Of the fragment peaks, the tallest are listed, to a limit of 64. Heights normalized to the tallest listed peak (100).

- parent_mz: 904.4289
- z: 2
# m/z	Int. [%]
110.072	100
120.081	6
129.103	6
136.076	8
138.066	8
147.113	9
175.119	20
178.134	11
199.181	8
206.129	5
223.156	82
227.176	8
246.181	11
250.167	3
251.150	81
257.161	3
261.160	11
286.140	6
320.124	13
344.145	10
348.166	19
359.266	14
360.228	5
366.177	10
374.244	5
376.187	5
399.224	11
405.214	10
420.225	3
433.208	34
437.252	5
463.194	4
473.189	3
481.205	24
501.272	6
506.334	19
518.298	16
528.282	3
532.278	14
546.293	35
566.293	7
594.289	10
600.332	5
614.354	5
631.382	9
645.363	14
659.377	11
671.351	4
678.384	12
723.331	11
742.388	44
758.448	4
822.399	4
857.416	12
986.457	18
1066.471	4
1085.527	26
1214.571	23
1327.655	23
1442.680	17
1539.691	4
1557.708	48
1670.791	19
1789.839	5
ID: HLDDLEVEDAAYYVR [near certain]
Modified residues: none | Monoisotopic mass: 1806.8424 Da | Error: +0.4 ppm | Explained intensity: 65% | Precursor neutral mass: 1806.843 Da
Peak identities:
y1+ 175.119
y3+ 437.252
y5+ 671.351
y6+ 742.388
y7+ 857.416
y8+ 986.457
y9+ 1085.527
y10+ 1214.571
y11+ 1327.655
y12+ 1442.680
y13+ 1557.708
y14+ 1670.791
b2+ 251.150
b3+ 366.177
b4+ 481.205
b5+ 594.289
b6+ 723.331
b7+ 822.399
b9+ 1066.471
y2-NH3+ 257.161
y3-NH3+ 420.225
y13-H2O+ 1539.691
b3-H2O+ 348.166
b4-H2O+ 463.194
a2+ 223.156
a5+ 566.293
internal-LDD 344.145
internal-DDLE 473.189
imm(H) 110.072
imm(Y) 136.076

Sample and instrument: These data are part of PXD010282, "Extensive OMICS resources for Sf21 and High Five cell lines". Species in the dataset: Spodoptera frugiperda and Trichoplusia ni. Experimental condition: strain: Sf21; material: cells; extract: tryptic peptides, high pH reversed-phase prefractionated; method: MaxQuant Andromeda peak list, HCD FTMS. Cleaved with trypsin. These are deconvoluted peaks, so an ion of higher charge, the precursor included, can appear at its 1+ m/z.